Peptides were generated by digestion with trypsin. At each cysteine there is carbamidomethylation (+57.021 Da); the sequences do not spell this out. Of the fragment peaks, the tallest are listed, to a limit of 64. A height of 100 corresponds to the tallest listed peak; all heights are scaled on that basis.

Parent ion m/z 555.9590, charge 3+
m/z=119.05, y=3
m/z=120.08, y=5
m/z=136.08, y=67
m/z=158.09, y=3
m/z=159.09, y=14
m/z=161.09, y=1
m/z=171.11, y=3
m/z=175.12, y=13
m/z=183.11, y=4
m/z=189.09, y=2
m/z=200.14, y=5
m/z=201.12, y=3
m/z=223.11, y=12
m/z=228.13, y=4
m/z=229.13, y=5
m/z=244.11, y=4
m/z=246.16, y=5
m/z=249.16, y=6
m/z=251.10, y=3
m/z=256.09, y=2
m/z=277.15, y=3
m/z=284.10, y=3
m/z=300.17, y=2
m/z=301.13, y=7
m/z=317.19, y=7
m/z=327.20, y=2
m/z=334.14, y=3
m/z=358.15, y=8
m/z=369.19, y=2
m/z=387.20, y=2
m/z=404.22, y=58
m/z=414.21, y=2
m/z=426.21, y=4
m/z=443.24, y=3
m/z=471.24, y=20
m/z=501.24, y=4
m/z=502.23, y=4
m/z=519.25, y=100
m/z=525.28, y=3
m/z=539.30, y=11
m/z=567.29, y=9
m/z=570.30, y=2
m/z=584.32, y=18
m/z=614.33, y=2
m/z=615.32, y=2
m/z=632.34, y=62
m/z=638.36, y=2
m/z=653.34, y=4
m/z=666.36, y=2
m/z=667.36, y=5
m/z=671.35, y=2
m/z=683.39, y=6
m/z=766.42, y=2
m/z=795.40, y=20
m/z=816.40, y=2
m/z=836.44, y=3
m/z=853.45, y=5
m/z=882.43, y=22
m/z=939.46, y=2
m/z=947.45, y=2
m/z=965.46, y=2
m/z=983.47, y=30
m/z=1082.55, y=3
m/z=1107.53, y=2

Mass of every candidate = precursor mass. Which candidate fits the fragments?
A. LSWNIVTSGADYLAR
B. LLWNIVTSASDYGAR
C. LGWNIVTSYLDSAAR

Answer: C, LGWNIVTSYLDSAAR. Matching b and y ions: 6 for A, 2 for B and 14 for C.

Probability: 0.99
Explained peaks:
- y1, 175.12
- y2, 246.16
- y3, 317.19
- y4, 404.22
- y5, 519.25
- y6, 632.34
- y7, 795.40
- y8, 882.43
- y9, 983.47
- y10, 1082.55
- b2, 171.11
- b4, 471.24
- b5, 584.32
- b6, 683.39
- y1-NH3, 158.09
- y2-NH3, 229.13
- y3-NH3, 300.17
- y4-NH3, 387.20
- y5-H2O, 501.24
- y6-H2O, 614.33
- y9-H2O, 965.46
- b5-NH3, 567.29
- b6-NH3, 666.36
- b7-H2O, 766.42
- b8-H2O, 853.45
- a4, 443.24
- TS-CO internal, 161.09
- VT-H2O internal, 183.11
- TS internal, 189.09
- NI-CO internal, 200.14
- VT internal, 201.12
- SY-CO internal, 223.11
- NI internal, 228.13
- GW internal, 244.11
- YL-CO internal, 249.16
- SY internal, 251.10
- YL internal, 277.15
- WN internal, 301.13
- NIV internal, 327.20
- GWN internal, 358.15
- WNI internal, 414.21
- imm. Y, 136.08
- imm. W, 159.09